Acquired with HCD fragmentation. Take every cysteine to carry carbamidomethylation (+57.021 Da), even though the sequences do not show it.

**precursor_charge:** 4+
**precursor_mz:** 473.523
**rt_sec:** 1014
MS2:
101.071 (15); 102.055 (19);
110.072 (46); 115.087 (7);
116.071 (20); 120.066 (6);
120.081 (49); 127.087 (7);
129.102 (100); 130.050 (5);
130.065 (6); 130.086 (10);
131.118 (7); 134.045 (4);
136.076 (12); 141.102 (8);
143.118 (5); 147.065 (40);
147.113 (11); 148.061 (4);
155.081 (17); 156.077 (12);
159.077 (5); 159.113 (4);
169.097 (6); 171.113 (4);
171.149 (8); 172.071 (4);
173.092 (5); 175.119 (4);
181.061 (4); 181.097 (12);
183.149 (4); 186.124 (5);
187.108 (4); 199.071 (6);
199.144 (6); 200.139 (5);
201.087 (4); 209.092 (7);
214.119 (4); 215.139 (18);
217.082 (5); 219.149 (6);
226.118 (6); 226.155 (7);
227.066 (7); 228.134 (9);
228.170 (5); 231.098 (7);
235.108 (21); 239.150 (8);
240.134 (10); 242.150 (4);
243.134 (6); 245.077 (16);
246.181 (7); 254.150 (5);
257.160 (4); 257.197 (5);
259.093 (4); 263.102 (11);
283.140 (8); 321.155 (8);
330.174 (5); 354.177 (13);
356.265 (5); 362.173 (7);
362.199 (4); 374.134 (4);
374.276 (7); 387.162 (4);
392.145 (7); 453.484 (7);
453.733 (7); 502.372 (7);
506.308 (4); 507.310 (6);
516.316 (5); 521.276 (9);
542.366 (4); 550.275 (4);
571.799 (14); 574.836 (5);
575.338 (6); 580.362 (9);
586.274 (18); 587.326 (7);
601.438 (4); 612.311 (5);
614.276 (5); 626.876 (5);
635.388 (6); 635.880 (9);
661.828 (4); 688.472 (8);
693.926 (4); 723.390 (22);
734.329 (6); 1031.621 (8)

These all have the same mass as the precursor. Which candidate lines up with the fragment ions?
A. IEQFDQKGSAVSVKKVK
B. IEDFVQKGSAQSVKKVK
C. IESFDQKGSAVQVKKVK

Option B. How many b and y ions match? 7 for A, 11 for B and 6 for C.

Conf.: firm
Assignments:
- 101.071: immonium Q
- 102.055: immonium E
- 120.081: immonium F
- 129.102: y1-H2O
- 130.086: y1-NH3
- 147.113: y1
- 215.139: a2
- 228.170: y2-H2O
- 243.134: b2
- 246.181: y2
- 356.265: y3-H2O
- 374.276: y3
- 502.372: y4
- 507.310: y10-H2O^2
- 516.316: y10^2
- 580.362: y11^2
- 601.438: y5
- 635.388: y12-H2O^2
- 635.880: y12-NH3^2
- 688.472: y6
- 693.926: y13^2
- 1031.621: y10